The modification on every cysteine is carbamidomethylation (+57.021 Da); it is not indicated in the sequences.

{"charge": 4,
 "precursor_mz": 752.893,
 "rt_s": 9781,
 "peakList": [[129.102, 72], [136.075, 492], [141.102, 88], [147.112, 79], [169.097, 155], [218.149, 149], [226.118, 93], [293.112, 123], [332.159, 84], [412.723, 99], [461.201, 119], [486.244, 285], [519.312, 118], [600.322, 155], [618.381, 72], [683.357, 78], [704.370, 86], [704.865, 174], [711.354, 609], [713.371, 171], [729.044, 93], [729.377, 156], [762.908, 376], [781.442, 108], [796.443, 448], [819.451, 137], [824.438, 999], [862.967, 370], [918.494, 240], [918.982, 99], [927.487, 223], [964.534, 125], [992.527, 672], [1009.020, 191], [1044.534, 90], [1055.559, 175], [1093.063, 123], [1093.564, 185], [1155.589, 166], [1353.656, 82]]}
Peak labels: 147.11 (y(1)), 218.15 (y(2)), 519.31 (y(5)), 618.38 (y(6)), 781.44 (y(7)), 918.49 (y(8)), 1055.56 (y(9)), 713.37 (y(12)²⁺), 762.91 (y(13)²⁺), 819.45 (y(14)²⁺), 862.97 (y(15)²⁺), 927.49 (y(16)²⁺), 1009.02 (y(17)²⁺), 1044.53 (y(18)²⁺), 1093.06 (y(19)²⁺), 729.04 (y(19)³⁺), 486.24 (b(4)), 711.35 (b(6)), 824.44 (b(7)), 412.72 (b(7)²⁺), 992.53 (b(9)), 1155.59 (b(10)), 129.10 (y(1)-H2O), 704.37 (y(12)-H2O²⁺), 704.87 (y(12)-NH3²⁺), 918.98 (y(16)-NH3²⁺), 1353.66 (b(12)-H2O), 683.36 (a(6)), 796.44 (a(7)), 964.53 (a(9)), 141.10 (int PA-CO), 169.10 (int PA), 226.12 (int PQ), 293.11 (int YE), 332.16 (int PAY), 461.20 (int PAYE), 136.08 (imm Y), 729.38 (y(19)³⁺ iso1), 1093.56 (y(19)²⁺ iso1)
Peptide candidates:
1) (pyro)-QAFRPQLPAYESLVQEIHHYVTSIAK [99%]
Formula: C139H210N36O39
Monoisotopic mass: 3007.5556 Da
Cleavages seen: 17 of 25
Neutral mass: 3007.543 Da
Residues whose order the peaks leave open: Q1-R4, P5-Q6, Q15-I17, T22-I24

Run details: The sample under study is from Homo sapiens. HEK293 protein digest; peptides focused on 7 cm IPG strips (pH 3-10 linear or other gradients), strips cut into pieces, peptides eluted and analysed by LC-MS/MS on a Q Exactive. Sample conditions: run type: fraction series; strain: HEK293; material: cells; dose: 1 mg peptide; fraction: 04. Proteins were proteolysed with trypsin. Method used for fragmentation: HCD.